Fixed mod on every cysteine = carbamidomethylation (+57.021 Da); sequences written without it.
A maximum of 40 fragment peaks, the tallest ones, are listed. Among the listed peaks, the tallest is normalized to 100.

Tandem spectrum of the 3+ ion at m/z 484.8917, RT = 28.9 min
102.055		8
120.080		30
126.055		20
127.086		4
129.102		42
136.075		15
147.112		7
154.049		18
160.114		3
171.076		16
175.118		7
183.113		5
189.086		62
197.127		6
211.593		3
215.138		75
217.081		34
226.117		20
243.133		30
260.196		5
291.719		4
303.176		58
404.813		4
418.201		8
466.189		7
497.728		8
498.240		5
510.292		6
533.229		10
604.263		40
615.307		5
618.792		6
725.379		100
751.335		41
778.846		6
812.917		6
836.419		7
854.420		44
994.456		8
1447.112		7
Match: SEELDKFADDQR (99%)
Share of listed intensity explained: 40%; Bond coverage: 8 of 11; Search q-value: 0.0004; Taxon: Paramecium tetraurelia; Observed mass: 1451.653 Da; Order not shown by the fragments: S1-E2, E3-L4, D5-K6
Ion assignments:
175.118,y1
303.176,y2
418.201,y3
533.229,y4
604.263,y5
751.335,y6
994.456,y8
497.728,y8^2
618.792,y10^2
217.081,b2
189.086,a2
102.055,immonium E
120.080,immonium F

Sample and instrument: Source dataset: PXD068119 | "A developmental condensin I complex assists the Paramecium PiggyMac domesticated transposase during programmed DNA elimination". Biological source: Paramecium tetraurelia. Cleaved with trypsin. Acquisition instrument: timsTOF Pro 2.